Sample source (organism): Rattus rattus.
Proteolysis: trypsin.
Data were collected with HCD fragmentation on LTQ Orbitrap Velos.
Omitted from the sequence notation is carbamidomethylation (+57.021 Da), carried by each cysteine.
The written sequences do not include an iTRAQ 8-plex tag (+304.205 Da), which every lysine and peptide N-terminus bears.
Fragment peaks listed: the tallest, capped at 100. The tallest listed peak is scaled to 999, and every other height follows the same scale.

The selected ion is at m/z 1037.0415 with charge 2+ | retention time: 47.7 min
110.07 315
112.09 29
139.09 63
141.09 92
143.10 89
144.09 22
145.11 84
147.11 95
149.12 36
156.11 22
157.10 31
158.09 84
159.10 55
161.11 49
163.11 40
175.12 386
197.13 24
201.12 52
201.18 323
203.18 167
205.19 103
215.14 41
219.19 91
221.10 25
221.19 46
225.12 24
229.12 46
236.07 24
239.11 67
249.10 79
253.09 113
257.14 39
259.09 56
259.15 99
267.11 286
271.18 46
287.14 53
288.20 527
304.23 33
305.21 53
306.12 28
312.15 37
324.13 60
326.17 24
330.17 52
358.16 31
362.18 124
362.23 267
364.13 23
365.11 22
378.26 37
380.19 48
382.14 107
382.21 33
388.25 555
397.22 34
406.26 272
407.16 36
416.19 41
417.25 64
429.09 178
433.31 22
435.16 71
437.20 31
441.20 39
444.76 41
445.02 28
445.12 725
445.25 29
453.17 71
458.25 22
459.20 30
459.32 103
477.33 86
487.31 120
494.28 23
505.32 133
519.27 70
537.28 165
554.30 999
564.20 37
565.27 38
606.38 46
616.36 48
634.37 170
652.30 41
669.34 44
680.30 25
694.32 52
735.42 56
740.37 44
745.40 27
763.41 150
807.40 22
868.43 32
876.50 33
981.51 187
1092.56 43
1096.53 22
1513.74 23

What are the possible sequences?
TVEELTDLQADHELR
Probability: 99%

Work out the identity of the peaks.
imm H = 110.07 | imm R-NH3 = 112.09 | y(1)-NH3 = 158.09 | y(1) = 175.12 | internal LT-H2O = 197.13 | internal VE-CO = 201.12 | internal LT = 215.14 | internal VE = 229.12 | internal HE-CO = 239.11 | internal HE-H2O = 249.10 | internal DH = 253.09 | internal EE = 259.09 | internal HE = 267.11 | y(2)-NH3 = 271.18 | y(2) = 288.20 | intact tag = 305.21 | internal LTD-H2O = 312.15 | internal ADH = 324.13 | internal LTD = 330.17 | internal VEE = 358.16 | internal HEL-H2O = 362.18 | internal DHE-H2O = 364.13 | a(1) = 378.26 | internal HEL = 380.19 | internal DHE = 382.14 | b(1) = 406.26 | y(3) = 417.25 | internal ADHE = 453.17 | internal ELTD = 459.20 | a(2) = 477.33 | b(2)-H2O = 487.31 | b(2) = 505.32 | y(4)-NH3 = 537.28 | y(4) = 554.30 | a(3) = 606.38 | b(3)-H2O = 616.36 | b(3) = 634.37 | y(5)-NH3 = 652.30 | y(5) = 669.34 | a(4) = 735.42 | y(6) = 740.37 | b(4)-H2O = 745.40 | b(4) = 763.41 | y(7) = 868.43 | b(5) = 876.50 | y(8) = 981.51 | b(7) = 1092.56 | y(9) = 1096.53

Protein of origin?
Cilia- and flagella-associated protein 418 (Cfap418, Q6AY71, Rattus norvegicus), residues 190 to 204.